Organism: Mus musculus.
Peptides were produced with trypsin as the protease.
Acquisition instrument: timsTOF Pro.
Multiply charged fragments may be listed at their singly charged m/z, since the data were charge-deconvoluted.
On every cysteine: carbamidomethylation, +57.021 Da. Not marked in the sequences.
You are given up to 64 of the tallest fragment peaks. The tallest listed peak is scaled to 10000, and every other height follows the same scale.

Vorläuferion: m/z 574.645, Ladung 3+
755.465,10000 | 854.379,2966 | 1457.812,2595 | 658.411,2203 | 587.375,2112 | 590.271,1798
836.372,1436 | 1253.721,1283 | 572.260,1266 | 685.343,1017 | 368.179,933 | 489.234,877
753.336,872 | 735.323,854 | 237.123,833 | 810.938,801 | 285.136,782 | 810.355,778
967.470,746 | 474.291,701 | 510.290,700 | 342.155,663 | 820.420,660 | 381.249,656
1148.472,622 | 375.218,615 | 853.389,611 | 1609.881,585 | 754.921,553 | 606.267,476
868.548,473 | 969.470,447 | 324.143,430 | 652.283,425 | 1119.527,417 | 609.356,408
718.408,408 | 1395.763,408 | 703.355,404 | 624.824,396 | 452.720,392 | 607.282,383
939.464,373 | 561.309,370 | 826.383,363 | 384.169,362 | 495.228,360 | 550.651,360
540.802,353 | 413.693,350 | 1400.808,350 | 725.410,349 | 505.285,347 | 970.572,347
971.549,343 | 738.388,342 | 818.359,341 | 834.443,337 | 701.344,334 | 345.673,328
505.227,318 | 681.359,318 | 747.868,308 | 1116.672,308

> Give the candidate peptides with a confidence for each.
  TYGFHFTIPALVVEK | 99%

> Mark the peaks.
237.123 = a2; 285.136 = internal FH; 342.155 = internal GFH; 375.218 = y3; 381.249 = internal PALV; 474.291 = y4; 587.375 = y5; 606.267 = b5; 609.356 = internal PALVVE; 624.824 = b11++; 658.411 = y6; 735.323 = b6-H2O; 753.336 = b6; 755.465 = y7; 810.938 = y14++; 826.383 = a7; 836.372 = b7-H2O; 854.379 = b7; 868.548 = y8; 939.464 = a8; 967.470 = b8; 1116.672 = y10; 1253.721 = y11; 1457.812 = y13

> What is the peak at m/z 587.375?
The annotation at m/z 587.375 is y5, which stands for the last 5 residues (LVVEK), charge 1+.

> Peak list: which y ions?
y3, y4, y5, y6, y7, y8, y10, y11, y13 and y14.